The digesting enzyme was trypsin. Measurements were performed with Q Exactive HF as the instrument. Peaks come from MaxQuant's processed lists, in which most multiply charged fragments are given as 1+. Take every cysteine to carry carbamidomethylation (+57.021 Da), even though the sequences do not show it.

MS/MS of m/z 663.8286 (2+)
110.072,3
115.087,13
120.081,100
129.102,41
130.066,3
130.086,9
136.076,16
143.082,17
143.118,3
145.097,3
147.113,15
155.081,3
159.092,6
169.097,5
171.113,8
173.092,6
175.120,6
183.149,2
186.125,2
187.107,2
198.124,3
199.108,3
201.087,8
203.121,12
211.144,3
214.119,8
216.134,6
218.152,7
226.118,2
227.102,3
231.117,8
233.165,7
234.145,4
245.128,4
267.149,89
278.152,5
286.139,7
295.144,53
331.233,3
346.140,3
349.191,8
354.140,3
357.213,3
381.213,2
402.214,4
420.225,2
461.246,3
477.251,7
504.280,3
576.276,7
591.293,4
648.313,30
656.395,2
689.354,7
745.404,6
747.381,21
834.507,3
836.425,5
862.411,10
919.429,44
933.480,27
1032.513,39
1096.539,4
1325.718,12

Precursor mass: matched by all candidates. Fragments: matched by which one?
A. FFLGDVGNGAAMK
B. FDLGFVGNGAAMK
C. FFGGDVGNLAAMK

Option: A; peptide: FFLGDVGNGAAMK.

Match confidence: confident, 99%
Peak assignments: 120.081 F immonium, 267.149 a2, 295.144 b2, 919.429 y10, 129.102 y1-18, 1032.513 y11, 648.313 y7, 747.381 y8, 143.082 int(AA), 147.113 y1, 115.087 int(AA-28), 862.411 y9, 130.086 y1-17, 171.113 int(LG), 349.191 y3, 477.251 y5, 286.139 int(LGD), 278.152 y2, 591.293 y6, 402.214 y4-18, 143.118 int(LG-28), 420.225 y4